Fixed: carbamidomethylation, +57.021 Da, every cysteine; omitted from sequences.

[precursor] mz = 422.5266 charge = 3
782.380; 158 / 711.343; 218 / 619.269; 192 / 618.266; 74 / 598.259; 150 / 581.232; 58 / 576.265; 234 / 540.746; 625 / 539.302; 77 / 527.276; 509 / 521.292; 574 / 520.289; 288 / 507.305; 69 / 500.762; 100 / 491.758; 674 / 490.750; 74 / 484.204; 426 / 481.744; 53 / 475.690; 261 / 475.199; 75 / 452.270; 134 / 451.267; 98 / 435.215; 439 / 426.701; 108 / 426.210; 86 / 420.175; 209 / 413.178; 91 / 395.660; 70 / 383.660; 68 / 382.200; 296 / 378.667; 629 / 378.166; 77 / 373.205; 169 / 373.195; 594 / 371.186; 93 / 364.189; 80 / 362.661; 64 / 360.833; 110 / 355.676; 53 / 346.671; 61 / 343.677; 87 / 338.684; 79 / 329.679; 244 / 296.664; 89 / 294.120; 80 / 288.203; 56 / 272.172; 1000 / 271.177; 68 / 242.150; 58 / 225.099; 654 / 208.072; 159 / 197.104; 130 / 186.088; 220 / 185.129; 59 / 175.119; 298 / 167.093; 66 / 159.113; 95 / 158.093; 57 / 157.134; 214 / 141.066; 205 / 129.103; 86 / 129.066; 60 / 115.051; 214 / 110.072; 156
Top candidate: GGALQDRES[Phospho]PR [confident, 99%]
Chemical formula: C47H81N18O21P
Explained intensity: 46%
Bonds covered: 7 of 10
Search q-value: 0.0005
Species: Homo sapiens
Ions assigned:
782.380; 158 (?) / 711.343; 218 (?) / 619.269; 192 (?) / 618.266; 74 (?) / 598.259; 150 (?) / 581.232; 58 (?) / 576.265; 234 (y9(2+)) / 540.746; 625 (y8(2+)) / 539.302; 77 (?) / 527.276; 509 (y9-H3PO4(2+)) / 521.292; 574 (?) / 520.289; 288 (?) / 507.305; 69 (?) / 500.762; 100 (?) / 491.758; 674 (y8-H3PO4(2+)) / 490.750; 74 (?) / 484.204; 426 (y7(2+)) / 481.744; 53 (?) / 475.690; 261 (y7-NH3(2+)) / 475.199; 75 (y7-H2O(2+)) / 452.270; 134 (?) / 451.267; 98 (?) / 435.215; 439 (y7-H3PO4(2+)) / 426.701; 108 (?) / 426.210; 86 (?) / 420.175; 209 (y6(2+)) / 413.178; 91 (?) / 395.660; 70 (?) / 383.660; 68 (?) / 382.200; 296 (?) / 378.667; 629 (?) / 378.166; 77 (?) / 373.205; 169 (?) / 373.195; 594 (?) / 371.186; 93 (y6-H3PO4(2+)) / 364.189; 80 (?) / 362.661; 64 (y5(2+)) / 360.833; 110 (y8(3+)) / 355.676; 53 (?) / 346.671; 61 (?) / 343.677; 87 (?) / 338.684; 79 (?) / 329.679; 244 (?) / 296.664; 89 (?) / 294.120; 80 (?) / 288.203; 56 (?) / 272.172; 1000 (y2) / 271.177; 68 (?) / 242.150; 58 (internal LQ) / 225.099; 654 (?) / 208.072; 159 (?) / 197.104; 130 (?) / 186.088; 220 (b3) / 185.129; 59 (internal AL) / 175.119; 298 (y1) / 167.093; 66 (?) / 159.113; 95 (?) / 158.093; 57 (a3) / 157.134; 214 (internal AL-CO) / 141.066; 205 (?) / 129.103; 86 (?) / 129.066; 60 (internal GA) / 115.051; 214 (b2) / 110.072; 156 (?)

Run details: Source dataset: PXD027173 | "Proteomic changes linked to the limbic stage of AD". The origin of the sample is Homo sapiens. Conditions of this sample: material: brain tissue, entorhinal cortex; clinical group: Alzheimer's disease (Braak stage III-IV); extract: Fe(III)-IMAC phosphopeptide enrichment. Proteolysis: trypsin. Peptides were fragmented with HCD and the spectra were recorded on Q Exactive HF.